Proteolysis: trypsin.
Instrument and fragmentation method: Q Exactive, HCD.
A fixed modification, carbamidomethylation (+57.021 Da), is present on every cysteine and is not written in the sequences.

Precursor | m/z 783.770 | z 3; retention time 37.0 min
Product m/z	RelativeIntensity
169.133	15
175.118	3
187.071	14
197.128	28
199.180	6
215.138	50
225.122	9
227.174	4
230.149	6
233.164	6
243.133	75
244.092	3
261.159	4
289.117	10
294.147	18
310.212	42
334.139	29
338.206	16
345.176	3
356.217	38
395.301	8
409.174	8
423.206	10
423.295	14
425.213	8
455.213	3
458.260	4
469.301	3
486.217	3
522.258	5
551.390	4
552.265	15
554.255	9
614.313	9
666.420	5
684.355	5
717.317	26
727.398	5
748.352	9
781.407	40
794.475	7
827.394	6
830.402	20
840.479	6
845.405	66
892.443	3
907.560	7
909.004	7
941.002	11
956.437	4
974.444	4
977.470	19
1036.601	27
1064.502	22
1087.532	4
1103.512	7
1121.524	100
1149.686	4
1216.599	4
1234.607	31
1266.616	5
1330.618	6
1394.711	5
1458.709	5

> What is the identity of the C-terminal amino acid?
That is lysine (K).

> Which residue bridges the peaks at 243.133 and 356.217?
Gap: 113.084 | Match: leucine or isoleucine (L/I) | Residue mass: 113.084

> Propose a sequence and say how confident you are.
ELLLPVLIKDQLEPPEIDM[+15.9949]K
Confidence: confident, 99%

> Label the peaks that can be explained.
243.133	b2
845.405	y7
215.138	a2
310.212	LPV internal
781.407	y7-CH4SO
356.217	b3
294.147	y2
338.206	b3-H2O
552.265	PPEID internal
423.295	LLPV internal
941.002	y16++
423.206	y7++
225.122	b2-H2O
748.352	y6
409.174	y3
909.004	y16-CH4SO++
827.394	y7-H2O
230.149	y2-CH4SO
1330.618	y11
666.420	PVLIKD internal
522.258	y4
684.355	y6-CH4SO
1266.616	y11-CH4SO
1458.709	y12
1394.711	y12-CH4SO
956.437	y8-H2O
551.390	PVLIK internal
974.444	y8
458.260	y4-CH4SO
1087.532	y9
345.176	y3-CH4SO
455.213	PEID internal
486.217	DQLE internal
469.301	b4
Probable co-eluting peptide: DAFLGSFLYEYSR (2+), giving y1 175.118, b2 187.071, b3 334.139, y3 425.213, y4 554.255, y5 717.317, y6 830.402, y7 977.470, y8 1064.502, y9 1121.524, y10 1234.607